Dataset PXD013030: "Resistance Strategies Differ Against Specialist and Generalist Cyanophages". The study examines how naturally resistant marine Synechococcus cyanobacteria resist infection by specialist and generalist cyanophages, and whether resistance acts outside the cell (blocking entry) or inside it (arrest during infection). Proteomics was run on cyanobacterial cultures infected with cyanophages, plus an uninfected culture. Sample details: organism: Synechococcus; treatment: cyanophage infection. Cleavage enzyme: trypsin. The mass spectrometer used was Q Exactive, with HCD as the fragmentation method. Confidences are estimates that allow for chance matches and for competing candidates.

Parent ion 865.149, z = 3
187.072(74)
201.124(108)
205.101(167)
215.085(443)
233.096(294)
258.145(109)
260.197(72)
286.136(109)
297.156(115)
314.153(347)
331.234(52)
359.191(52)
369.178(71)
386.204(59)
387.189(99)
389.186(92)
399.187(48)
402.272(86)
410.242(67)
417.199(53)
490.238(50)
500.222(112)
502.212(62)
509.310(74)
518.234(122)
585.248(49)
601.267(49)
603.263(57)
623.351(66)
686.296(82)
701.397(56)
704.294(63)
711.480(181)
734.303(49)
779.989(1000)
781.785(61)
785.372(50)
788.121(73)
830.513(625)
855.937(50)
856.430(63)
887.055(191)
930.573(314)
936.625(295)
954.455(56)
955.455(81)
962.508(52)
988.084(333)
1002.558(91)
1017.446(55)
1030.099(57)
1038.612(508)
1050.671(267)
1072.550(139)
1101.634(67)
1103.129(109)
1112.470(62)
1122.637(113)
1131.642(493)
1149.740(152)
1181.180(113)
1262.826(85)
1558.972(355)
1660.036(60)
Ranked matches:
#1 MTVGETDSLTPAQLVNPKPLVAAIK (0.99)
Formula: C115H197N29O36S | Order taken from the database: M1-T2, P11-Q13, P17-K18, P19-V21, I24-K25
Ion assignments: GE internal 187.072; TV internal 201.124; a2 205.101; b2-H2O 215.085; b2 233.096; TVG internal 258.145; y2 260.197; PAQ internal 297.156; b3-H2O 314.153; y3 331.234; TVGE internal 387.189; b4 389.186; y4 402.272; PAQL internal 410.242; TDSL internal 417.199; a5 490.238; b5-H2O 500.222; PAQLV internal 509.310; b5 518.234; b6-H2O 601.267; PAQLVN internal 623.351; y7 711.480; b7 734.303; y15++ 779.989; y16++ 830.513; y17++ 887.055; y18++ 930.573; y9 936.625; y19++ 988.084; y20-NH3++ 1030.099; y20++ 1038.612; y10 1050.671; y21++ 1103.129; y22-H2O++ 1122.637; y22++ 1131.642; y11 1149.740; y23++ 1181.180; y12 1262.826; y15 1558.972